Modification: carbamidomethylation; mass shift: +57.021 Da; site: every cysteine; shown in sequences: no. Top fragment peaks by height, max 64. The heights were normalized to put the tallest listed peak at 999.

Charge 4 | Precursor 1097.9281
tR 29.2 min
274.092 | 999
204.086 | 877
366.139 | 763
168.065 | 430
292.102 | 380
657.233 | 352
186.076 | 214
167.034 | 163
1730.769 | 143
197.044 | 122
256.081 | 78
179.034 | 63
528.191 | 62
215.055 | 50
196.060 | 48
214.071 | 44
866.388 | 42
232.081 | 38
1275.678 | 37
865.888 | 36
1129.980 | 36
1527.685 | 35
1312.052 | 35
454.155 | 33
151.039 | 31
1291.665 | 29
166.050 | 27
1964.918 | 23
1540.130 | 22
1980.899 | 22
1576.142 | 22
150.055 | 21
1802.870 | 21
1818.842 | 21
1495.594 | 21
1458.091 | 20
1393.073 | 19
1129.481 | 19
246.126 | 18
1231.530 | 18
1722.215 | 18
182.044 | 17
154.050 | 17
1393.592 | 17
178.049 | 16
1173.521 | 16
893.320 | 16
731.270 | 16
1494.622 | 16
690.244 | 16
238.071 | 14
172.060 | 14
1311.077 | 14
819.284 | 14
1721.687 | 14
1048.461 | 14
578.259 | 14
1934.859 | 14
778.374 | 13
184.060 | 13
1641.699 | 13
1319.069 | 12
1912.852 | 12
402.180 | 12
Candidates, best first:
1. CIQAN[Glycan:HexNAc5Hex6NeuAc3]YSLMENGK: 90%
Mods: an N-glycan of composition HexNAc5Hex6NeuAc3 on N5 | Calculated monoisotopic mass: 4387.6858 Da | Error: -0.6 ppm | Explained intensity: 77% | Observed mass: 4387.683 Da | Order taken from the database: C1-Q3, A4-Y6, S7-L8, M9-K13
Fragment matches:
168.065 → oxonium HexNAc-2H2O
186.076 → oxonium HexNAc-H2O
204.086 → oxonium HexNAc
246.126 → a2
274.092 → oxonium NeuAc-H2O
292.102 → oxonium NeuAc
366.139 → oxonium HexHexNAc
402.180 → b3
528.191 → oxonium Hex2HexNAc
578.259 → y5
657.233 → oxonium HexHexNAcNeuAc
778.374 → y7
865.888 → Y1++
866.388 → Y1++ 13C
1048.461 → Y3++
1129.481 → Y4++
1129.980 → Y4++ 13C
1527.685 → Y0
1730.769 → Y1

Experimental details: Sample details: material: plasma. Digestion enzyme: trypsin. Fragmentation technique: HCD.